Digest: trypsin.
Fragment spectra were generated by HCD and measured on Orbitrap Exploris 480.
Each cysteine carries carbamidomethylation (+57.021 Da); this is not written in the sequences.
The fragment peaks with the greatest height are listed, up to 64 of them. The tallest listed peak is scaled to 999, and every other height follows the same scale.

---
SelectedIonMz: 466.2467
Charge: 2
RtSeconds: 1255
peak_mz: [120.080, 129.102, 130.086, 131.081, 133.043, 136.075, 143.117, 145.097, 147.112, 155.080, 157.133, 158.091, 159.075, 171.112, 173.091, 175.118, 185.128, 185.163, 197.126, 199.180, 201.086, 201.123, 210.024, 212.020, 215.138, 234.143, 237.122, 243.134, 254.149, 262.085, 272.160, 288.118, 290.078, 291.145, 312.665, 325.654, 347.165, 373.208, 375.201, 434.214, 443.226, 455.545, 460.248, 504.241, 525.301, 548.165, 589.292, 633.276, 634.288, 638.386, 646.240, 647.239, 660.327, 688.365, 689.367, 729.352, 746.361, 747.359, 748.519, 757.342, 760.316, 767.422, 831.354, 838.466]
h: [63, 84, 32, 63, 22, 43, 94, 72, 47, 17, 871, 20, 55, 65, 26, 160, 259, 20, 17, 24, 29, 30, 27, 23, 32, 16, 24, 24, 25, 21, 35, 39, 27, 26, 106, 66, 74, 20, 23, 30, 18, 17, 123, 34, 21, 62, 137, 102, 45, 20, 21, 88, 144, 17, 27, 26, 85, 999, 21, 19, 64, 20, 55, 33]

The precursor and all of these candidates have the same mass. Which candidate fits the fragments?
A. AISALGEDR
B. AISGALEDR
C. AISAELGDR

Option C. b and y ions with a match: 6 for A, 5 for B and 8 for C.

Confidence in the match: near certain
Annotation:
ion	m/z
internal SA-CO	131.081
internal LG-CO	143.117
a2	157.133
y1-NH3	158.091
internal SA	159.075
internal LG	171.112
internal AE-CO	173.091
y1	175.118
b2	185.128
internal AE	201.086
internal IS	201.123
internal EL-CO	215.138
internal EL	243.134
b3-H2O	254.149
b3	272.160
internal SAE	288.118
y3	347.165
y4-NH3	443.226
y4	460.248
y5	589.292
y6	660.327
y7-H2O	729.352
y7	747.359